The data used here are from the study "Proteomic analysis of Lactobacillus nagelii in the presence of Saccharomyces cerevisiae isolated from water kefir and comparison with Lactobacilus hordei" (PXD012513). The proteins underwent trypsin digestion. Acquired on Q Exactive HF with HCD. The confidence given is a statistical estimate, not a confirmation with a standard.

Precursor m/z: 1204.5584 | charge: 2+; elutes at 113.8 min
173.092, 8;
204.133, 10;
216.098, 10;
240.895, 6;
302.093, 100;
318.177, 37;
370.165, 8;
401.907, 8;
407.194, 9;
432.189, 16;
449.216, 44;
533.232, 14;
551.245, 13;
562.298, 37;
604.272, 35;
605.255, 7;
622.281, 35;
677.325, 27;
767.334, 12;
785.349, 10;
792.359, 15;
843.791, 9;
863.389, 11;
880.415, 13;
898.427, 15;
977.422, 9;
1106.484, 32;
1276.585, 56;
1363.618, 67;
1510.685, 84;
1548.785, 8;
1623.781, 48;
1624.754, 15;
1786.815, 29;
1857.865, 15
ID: TASQYAYLFSGIENADDIMNGK
ID confidence: high, 99%
Modifications: none
Precursor mass error: +0.9 ppm
Cleavages seen: 16 of 21
Protein's organism: Liquorilactobacillus hordei
Measured neutral mass: 2407.102 Da
Marked peaks:
173.092, 8 b2+;
204.133, 10 y2+;
216.098, 10 int. SQ;
240.895, 6 ?;
302.093, 100 ?;
318.177, 37 y3+;
370.165, 8 b4-H2O+;
401.907, 8 ?;
407.194, 9 ?;
432.189, 16 y4-NH3+;
449.216, 44 y4+;
533.232, 14 b5-H2O+;
551.245, 13 b5+;
562.298, 37 y5+;
604.272, 35 b6-H2O+;
605.255, 7 b6-NH3+;
622.281, 35 b6+;
677.325, 27 y6+;
767.334, 12 b7-H2O+;
785.349, 10 b7+;
792.359, 15 y7+;
843.791, 9 ?;
863.389, 11 y8+;
880.415, 13 b8-H2O+;
898.427, 15 b8+;
977.422, 9 y9+;
1106.484, 32 y10+;
1276.585, 56 y12+;
1363.618, 67 y13+;
1510.685, 84 y14+;
1548.785, 8 ?;
1623.781, 48 y15+;
1624.754, 15 ?;
1786.815, 29 y16+;
1857.865, 15 y17+